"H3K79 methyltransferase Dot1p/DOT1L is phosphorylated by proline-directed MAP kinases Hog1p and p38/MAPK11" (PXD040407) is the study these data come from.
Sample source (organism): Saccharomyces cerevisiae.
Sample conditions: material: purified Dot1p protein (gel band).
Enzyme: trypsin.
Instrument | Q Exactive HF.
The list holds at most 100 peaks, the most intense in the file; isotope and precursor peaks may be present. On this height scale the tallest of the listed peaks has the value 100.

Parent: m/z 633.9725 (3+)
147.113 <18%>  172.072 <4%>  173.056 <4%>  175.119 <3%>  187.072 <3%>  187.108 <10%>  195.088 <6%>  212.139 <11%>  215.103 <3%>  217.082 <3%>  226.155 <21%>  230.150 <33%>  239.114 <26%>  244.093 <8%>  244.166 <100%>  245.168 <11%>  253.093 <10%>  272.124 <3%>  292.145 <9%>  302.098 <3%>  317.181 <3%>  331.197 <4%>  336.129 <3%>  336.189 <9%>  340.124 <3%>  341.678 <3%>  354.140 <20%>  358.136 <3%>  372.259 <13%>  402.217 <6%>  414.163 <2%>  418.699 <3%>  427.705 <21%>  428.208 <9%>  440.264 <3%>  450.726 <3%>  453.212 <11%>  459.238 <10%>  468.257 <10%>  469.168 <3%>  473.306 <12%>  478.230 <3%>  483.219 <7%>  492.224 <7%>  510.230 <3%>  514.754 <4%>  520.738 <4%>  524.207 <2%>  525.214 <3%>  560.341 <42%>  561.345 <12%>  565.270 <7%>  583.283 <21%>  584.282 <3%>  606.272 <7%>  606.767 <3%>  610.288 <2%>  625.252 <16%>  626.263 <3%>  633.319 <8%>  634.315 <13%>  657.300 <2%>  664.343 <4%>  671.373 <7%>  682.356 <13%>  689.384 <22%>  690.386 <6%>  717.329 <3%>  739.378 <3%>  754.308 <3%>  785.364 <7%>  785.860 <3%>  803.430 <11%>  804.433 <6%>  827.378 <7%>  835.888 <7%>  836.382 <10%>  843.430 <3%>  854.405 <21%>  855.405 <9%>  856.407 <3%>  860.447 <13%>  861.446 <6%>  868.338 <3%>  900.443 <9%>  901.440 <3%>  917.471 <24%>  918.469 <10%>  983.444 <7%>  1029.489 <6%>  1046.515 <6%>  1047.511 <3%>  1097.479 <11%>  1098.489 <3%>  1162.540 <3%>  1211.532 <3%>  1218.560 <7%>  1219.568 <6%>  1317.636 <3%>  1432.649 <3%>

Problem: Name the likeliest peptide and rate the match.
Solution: {"TKTHDVGDEGGNESTKPK": "very high"}

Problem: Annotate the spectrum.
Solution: 244.166 is y2, 560.341 is y5, 230.150 is b2, 239.114 is TH internal, 917.471 is y9, 689.384 is y6, 226.155 is y2-H2O, 854.405 is b8, 427.705 is b8^2, 583.283 is b5, 354.140 is THD internal, 147.113 is y1, 682.356 is b6, 372.259 is y3, 860.447 is y8, 561.345 is y5 13C, 473.306 is y4, 453.212 is THDV internal, 212.139 is b2-H2O, 803.430 is y7, 1097.479 is b11, 245.168 is y2 13C, 468.257 is b4, 836.382 is b8-H2O, 187.108 is DV-CO internal, 459.238 is y9^2, 918.469 is y9 13C, 253.093 is HD internal, 428.208 is b8^2 13C, 900.443 is y9-NH3, 855.405 is b8 13C, 336.189 is y6-H2O^2, 292.145 is b5^2, 244.093 is NE internal, 785.364 is y15^2, 492.224 is b9^2, 671.373 is y6-H2O, 835.888 is y16^2, 983.444 is b9, 565.270 is b5-H2O, 606.272 is b12^2, 1218.560 is y12, 483.219 is b9-H2O^2, 827.378 is y16-NH3^2, 1046.515 is y10, 861.446 is y8 13C, 690.386 is y6 13C, 1219.568 is y12 13C, 1029.489 is y10-NH3, 402.217 is y7^2, 804.433 is y7 13C, 331.197 is b3, 520.738 is b10^2, 514.754 is y10-H2O^2, 664.343 is b6-H2O, 173.056 is GD internal, 172.072 is GN internal, 440.264 is a4, 418.699 is b8-H2O^2, 1432.649 is y14, 358.136 is EGGN internal, 336.129 is THD-H2O internal, 1047.511 is y10 13C, 302.098 is GDE internal, 187.072 is EG internal, 341.678 is b6^2, 1211.532 is b12, 843.430 is y8-NH3, 739.378 is b7, 450.726 is y9-NH3^2, 584.282 is b5 13C, 785.860 is y15^2 13C, 1098.489 is b11 13C, 215.103 is DV internal, 317.181 is STK internal, 272.124 is DVG internal, 217.082 is ES internal, 901.440 is y9-NH3 13C, 1317.636 is y13, 856.407 is b8 13C2

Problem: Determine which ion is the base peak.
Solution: Peak at m/z 244.166, assigned y2: the last 2 residues (PK), charge 1+.

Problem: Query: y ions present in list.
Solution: y1, y2, y3, y4, y5, y6, y7, y8, y9, y10, y12, y13, y14, y15 and y16.

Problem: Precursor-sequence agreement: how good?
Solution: Calculation gives m/z 633.9729, hence an error of -0.7 ppm.